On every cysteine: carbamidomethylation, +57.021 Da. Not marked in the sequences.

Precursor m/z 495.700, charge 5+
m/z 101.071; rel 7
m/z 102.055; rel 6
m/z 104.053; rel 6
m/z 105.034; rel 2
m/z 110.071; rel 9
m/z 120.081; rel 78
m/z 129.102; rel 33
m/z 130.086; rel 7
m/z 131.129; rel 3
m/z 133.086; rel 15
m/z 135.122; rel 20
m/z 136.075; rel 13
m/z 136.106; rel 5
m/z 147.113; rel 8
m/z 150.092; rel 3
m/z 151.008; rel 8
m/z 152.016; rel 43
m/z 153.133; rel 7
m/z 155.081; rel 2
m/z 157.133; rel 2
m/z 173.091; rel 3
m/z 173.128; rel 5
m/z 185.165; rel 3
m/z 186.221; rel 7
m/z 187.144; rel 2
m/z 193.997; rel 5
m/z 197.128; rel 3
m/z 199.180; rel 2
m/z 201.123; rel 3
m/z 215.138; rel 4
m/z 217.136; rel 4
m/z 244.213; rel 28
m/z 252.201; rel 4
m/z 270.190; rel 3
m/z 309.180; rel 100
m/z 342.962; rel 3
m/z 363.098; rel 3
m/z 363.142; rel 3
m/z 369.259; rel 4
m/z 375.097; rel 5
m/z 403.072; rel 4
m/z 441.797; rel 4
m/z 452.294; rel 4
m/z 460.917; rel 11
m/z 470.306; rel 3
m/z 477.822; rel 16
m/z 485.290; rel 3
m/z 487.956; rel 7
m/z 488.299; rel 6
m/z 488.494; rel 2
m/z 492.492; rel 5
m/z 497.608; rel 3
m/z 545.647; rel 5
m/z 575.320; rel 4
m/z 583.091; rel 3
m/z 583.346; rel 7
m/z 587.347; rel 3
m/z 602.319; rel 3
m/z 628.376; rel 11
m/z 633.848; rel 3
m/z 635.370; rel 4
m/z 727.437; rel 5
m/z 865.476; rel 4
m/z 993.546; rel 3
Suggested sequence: RLVTTGVLKQTKGVGASGSFRLAK 0.90
Modifications: none
Backbone bonds with an ion: 11 of 23
Observed mass: 2473.464 Da
Peak annotations:
* 147.113 = y1 +K
* 865.476 = y8
* 993.546 = y10 +GA
* 575.320 = y12^2 +GV
* 545.647 = y16^3
* 583.346 = y17^3 +L
* 635.370 = y19^3 +GV
* 270.190 = b2 +RL
* 369.259 = b3 +V
* 470.306 = b4 +T
* 628.376 = b6 +TG
* 727.437 = b7 +V
* 129.102 = y1-H2O
* 130.086 = y1-NH3
* 201.123 = y2-NH3
* 452.294 = b4-H2O
* 488.299 = internal FRLA
* 101.071 = imm(Q)
* 120.081 = imm(F)

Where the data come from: Taxon: Homo sapiens. Digestion: trypsin. Fragmentation method: HCD.